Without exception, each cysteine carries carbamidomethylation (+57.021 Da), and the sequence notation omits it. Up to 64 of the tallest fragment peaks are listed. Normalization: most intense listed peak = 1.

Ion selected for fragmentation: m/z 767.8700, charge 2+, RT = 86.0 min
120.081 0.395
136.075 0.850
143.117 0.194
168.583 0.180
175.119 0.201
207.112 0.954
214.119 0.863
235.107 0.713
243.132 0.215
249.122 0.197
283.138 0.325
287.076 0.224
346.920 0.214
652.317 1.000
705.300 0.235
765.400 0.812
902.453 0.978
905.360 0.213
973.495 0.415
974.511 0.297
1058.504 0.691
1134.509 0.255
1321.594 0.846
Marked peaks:
175.12	y1+
652.32	y5+
765.40	y6+
902.45	y7+
973.50	y8+
1321.59	y11+
214.12	b2+
283.14	b3-H2O+
120.08	imm F
Peptide call: [+43.0058]-AVSTCAHLFWSGR, probability 90%
Molecular formula: C67H99N21O19S; Explained intensity: 52%; Protein's organism: Homo sapiens; Observed mass: 1533.725 Da; Residues whose order the peaks leave open: A1-V2, S3-C5, F9-G12

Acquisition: Sample origin: Homo sapiens. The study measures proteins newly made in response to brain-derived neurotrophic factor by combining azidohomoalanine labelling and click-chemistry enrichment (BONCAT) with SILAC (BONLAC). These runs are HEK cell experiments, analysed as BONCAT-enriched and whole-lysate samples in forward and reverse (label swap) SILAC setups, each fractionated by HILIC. Sample conditions: material: cultured cells; fraction: HILIC fraction 10. Proteins were subjected to digestion with trypsin. Fragmentation | HCD.